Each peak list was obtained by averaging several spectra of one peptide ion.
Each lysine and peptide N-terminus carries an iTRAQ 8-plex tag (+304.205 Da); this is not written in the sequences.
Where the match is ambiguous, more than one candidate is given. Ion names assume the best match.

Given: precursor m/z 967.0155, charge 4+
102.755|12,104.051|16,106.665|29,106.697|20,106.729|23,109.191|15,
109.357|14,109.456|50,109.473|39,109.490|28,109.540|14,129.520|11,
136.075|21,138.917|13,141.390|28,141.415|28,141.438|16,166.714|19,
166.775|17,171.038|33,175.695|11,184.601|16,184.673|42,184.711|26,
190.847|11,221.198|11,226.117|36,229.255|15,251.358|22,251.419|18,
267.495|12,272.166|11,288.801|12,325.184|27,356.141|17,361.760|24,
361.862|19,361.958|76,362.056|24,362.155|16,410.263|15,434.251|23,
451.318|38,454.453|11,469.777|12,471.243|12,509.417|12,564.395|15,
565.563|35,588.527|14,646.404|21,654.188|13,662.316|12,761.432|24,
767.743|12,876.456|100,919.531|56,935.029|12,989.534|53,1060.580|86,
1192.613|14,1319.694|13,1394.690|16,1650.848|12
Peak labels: y1 +K = 451.318, y2 +I = 564.395, y5 +PEE = 919.531, b1 +E = 434.251, b3 +LV = 646.404, b4 +D = 761.432, b5 +D = 876.456, b6 +L = 989.534, b7 +A = 1060.580, b9 +MQ = 1319.694, y22-NH3++ = 1394.690, y27-H2O++ = 1650.848, PQV internal = 325.184, PEE internal = 356.141, IEDI internal = 471.243, Imm-M = 104.051, Imm-Y = 136.075
ID: ELVDDLAMQAVANPQVQYVSIEDIPEEIK
How sure: 90%
Other possibilities: nothing close
Mods: only the fixed ones; Elemental formula: C157[13C]14H278N40[15N]2O56S; Monoisotopic mass: 3864.0328 Da; Explained intensity: 36%; From protein: Polyprotein of EF-Ts, chloroplastic (PETs, Q9SZD6); Species: Arabidopsis thaliana; Stretches of unproven order: L2-V3, M8-Q9, A10-I24, P25-E27

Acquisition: Sampled organism(s): Arabidopsis thaliana. Dissociation method: HCD.